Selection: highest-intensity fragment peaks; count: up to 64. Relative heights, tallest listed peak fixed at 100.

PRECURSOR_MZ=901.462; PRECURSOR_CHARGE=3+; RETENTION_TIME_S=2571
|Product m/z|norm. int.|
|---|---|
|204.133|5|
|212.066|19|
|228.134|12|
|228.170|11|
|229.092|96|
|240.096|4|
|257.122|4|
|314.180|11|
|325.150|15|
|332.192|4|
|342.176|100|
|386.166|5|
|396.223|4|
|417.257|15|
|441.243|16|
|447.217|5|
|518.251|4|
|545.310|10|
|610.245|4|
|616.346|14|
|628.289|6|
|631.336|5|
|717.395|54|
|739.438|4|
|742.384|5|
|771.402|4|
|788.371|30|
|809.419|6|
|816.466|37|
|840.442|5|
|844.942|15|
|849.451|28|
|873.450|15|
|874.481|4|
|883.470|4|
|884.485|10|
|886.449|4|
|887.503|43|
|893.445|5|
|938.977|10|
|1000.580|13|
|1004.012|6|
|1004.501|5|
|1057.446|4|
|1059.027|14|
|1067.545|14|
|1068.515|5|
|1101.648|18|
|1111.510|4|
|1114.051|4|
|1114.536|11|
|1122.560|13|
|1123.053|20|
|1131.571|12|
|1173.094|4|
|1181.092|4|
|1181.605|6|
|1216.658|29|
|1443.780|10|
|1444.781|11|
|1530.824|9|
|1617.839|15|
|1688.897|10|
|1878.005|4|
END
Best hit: NNLVQQESTASSGGIDTLAVTAQGGKR
Confidence: 99%
Mods: none | Theoretical neutral mass: 2701.3631 Da | Stretches of unproven order: Q6-E7, S8-T9, G13-I15, G24-R27
Peak labels: b3 at 342.176 | b2 at 229.092 | y7 at 717.395 | y9 at 887.503 | y8 at 816.466 | y12 at 1216.658 | y23-NH3 2+ at 1123.053 | b2-NH3 at 212.066 | y11 at 1101.648 | b4 at 441.243 | y17 at 1617.839 | y4 at 417.257 | b3-NH3 at 325.150 | y18 2+ at 844.942 | y22 2+ at 1067.545 | y6 at 616.346 | y22-NH3 2+ at 1059.027 | y10 at 1000.580 | y23-H2O 2+ at 1122.560 | y23 2+ at 1131.571 | int NL at 228.134 | y15 iso1 at 1444.781 | a3 at 314.180 | y20 2+ at 938.977 | y5 at 545.310 | y18 at 1688.897 | y15 at 1443.780 | y16 at 1530.824 | y17 2+ at 809.419 | b10-NH3 at 1068.515 | int QQE at 386.166 | y19-H2O 2+ at 886.449 | int QQ at 257.122 | y24 2+ at 1181.092

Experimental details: Taxon: Phaeodactylum tricornutum. Sample details: material: cells. Proteins were digested with trypsin. Recorded on Q Exactive Plus.